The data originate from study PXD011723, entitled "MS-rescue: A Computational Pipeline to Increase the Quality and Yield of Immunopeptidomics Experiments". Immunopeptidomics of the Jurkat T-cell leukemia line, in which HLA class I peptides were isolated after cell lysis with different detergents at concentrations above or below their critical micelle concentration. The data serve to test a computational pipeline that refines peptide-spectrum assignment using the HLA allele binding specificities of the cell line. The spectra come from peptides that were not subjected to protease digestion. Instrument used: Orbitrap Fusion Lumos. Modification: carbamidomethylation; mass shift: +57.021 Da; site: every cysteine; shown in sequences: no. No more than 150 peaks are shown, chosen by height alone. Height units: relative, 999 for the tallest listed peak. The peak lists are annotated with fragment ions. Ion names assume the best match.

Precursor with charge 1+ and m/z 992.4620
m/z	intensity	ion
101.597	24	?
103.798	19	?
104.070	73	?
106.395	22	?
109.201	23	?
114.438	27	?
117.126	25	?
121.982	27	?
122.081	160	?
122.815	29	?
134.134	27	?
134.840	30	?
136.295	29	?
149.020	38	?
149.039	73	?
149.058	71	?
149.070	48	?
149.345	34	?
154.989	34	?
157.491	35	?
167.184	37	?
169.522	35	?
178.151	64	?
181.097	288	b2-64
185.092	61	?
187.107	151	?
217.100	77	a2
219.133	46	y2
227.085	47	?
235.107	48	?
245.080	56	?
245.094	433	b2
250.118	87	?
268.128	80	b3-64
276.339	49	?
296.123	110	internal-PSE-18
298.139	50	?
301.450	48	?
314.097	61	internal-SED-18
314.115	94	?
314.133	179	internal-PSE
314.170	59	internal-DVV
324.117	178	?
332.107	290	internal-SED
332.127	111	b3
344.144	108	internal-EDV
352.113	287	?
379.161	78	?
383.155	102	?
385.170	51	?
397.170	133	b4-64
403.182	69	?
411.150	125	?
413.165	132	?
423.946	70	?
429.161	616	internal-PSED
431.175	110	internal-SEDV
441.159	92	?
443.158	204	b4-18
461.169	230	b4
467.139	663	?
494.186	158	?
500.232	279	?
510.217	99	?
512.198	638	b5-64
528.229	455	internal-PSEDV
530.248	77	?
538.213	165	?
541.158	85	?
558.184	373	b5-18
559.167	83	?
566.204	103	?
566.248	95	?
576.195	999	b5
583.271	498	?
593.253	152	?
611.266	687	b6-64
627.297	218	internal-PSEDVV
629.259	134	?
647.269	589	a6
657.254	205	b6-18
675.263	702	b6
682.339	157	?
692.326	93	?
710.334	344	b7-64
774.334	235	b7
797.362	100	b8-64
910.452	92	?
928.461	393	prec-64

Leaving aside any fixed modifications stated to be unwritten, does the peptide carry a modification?
Yes, modified as follows: oxidation on M1.

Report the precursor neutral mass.
It is 991.455 Da, since (m/z − 1.00728) × 1 gives that value.

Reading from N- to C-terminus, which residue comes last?
The residue is leucine or isoleucine (L/I).

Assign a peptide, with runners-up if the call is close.
M[Oxidation]PSEDVVSL [0.99]

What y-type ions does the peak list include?
y2.

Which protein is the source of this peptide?
Vacuolar protein sorting-associated protein 35 (VPS35, Q96QK1), residues 342 to 350.